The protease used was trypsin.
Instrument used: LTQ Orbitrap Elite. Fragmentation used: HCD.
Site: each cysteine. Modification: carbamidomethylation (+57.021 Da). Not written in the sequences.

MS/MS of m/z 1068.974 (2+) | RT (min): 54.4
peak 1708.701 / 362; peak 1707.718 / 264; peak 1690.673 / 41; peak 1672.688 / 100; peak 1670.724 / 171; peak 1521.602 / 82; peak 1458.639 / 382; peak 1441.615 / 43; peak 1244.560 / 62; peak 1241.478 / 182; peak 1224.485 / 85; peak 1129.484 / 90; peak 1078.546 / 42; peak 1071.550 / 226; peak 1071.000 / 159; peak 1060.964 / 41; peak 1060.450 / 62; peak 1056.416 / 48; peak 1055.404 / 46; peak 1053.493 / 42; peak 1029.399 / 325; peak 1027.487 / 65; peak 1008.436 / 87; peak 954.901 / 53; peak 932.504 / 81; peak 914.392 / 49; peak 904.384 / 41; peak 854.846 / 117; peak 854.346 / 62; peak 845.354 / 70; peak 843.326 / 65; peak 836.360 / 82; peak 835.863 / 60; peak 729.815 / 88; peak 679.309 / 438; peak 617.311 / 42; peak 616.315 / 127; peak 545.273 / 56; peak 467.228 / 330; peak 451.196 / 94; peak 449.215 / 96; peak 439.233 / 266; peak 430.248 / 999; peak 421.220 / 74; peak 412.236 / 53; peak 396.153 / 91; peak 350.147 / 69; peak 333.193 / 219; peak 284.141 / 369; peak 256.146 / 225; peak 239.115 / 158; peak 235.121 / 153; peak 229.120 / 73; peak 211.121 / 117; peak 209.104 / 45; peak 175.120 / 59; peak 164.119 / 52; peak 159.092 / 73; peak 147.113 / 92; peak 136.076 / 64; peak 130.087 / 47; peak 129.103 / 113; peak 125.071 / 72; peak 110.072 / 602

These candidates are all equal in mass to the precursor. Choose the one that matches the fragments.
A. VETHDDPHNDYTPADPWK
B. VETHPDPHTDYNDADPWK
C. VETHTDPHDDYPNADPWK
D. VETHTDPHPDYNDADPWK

It's B: VETHPDPHTDYNDADPWK.

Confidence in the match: 0.99
Annotation: y1 at 147.11; y2 at 333.19; y3 at 430.25; y4 at 545.27; y5 at 616.32; y8 at 1008.44; y12 at 1458.64; y12²⁺ at 729.82; y14 at 1670.72; y14²⁺ at 835.86; y15²⁺ at 904.38; y16²⁺ at 954.90; b2 at 229.12; b4 at 467.23; b6 at 679.31; b10 at 1129.48; b13 at 1521.60; b15 at 1707.72; b15²⁺ at 854.35; y1-H2O at 129.10; y1-NH3 at 130.09; y3-H2O at 412.24; y12-NH3 at 1441.62; b4-H2O at 449.22; b15-NH3 at 1690.67; b15-H2O²⁺ at 845.35; a4 at 439.23; precursor-NH3²⁺ at 1060.45; int TH-CO at 211.12; int HP at 235.12; int TH at 239.12; int PW-CO at 256.15; int PW at 284.14; int HPD at 350.15; int THPD at 451.20; immonium H at 110.07; immonium Y at 136.08; immonium W at 159.09; y14²⁺ iso1 at 836.36; b15²⁺ iso1 at 854.85